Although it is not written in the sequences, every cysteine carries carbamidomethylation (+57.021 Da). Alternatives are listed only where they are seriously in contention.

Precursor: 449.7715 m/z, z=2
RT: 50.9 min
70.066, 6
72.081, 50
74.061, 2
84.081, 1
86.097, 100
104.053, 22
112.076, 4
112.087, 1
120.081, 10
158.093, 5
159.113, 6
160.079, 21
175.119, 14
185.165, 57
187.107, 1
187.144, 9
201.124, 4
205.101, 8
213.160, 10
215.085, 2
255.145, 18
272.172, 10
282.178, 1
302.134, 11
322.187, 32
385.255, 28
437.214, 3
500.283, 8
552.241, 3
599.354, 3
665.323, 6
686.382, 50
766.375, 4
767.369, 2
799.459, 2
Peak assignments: y1 +R (175.119), y2 +P (272.172), y3 +I (385.255), y4 +D (500.283), y5 +V (599.354), y6 +S (686.382), y7 +I (799.459), b2 +VI (213.160), y1-NH3 (158.093), y2-NH3 (255.145), b3-H2O (282.178), a2 (185.165), SV-CO internal (159.113), SV internal (187.107), IS internal (201.124), SVD internal (302.134), imm(P) (70.066), imm(V) (72.081), imm(L/I) (86.097), imm(R-NH3) (112.087)
Match: VISVDIPR
Assignment confidence: high, 99%
Modifications: none
Elemental formula: C40H71N11O12
Error: +0.1 ppm
Intensity explained: 75%
Bond coverage: 7 of 7
Measured neutral mass: 897.528 Da

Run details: The sample originates from Arabidopsis thaliana. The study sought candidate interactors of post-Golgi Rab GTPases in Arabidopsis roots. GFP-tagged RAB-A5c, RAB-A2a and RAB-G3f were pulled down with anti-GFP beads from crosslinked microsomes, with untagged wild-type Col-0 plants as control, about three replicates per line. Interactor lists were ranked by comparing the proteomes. Conditions of this sample: strain: Col-0; material: roots; treatment: naphthyl acetic acid; dose: 5 µM; time: 3 days after treatment (17 days growth); medium: 0.3x Murashige and Skoog, 1% sucrose, liquid; extract: anti-GFP co-immunoprecipitation of crosslinked microsomes. The protein sample was treated with trypsin for digestion. Instrument used: Q Exactive.